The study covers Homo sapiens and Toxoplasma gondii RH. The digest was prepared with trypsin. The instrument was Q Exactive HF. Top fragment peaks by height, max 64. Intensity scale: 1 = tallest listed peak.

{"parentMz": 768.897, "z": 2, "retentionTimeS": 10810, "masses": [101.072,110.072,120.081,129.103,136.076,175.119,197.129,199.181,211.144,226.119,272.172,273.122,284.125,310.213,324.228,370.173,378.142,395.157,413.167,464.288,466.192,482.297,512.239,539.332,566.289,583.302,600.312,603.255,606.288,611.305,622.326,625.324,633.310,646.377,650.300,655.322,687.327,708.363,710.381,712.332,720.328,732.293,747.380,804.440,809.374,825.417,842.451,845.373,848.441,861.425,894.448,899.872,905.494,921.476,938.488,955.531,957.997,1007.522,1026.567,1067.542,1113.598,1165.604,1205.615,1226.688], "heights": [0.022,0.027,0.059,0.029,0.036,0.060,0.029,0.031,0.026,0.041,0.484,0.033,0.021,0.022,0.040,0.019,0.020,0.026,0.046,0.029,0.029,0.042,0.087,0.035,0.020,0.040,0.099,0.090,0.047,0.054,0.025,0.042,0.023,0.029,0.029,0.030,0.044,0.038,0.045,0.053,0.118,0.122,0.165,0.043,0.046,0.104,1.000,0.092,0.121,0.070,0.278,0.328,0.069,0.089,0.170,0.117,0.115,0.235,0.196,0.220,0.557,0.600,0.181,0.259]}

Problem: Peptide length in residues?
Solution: It has 15 residues.

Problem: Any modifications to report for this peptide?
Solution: None to report.

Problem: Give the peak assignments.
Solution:
mz,ion
175.119,y(1) +R
272.172,y(2) +P
600.312,y(6)
747.380,y(7) +F
894.448,y(8) +F
1165.604,y(11) +SAL
583.302,y(11) 2+
273.122,b(3) +GSQ
370.173,y(3)-NH3
101.072,imm(Q)
120.081,imm(F)

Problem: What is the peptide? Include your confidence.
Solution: GSQVSALFFGGVDPR
Est. probability: 0.99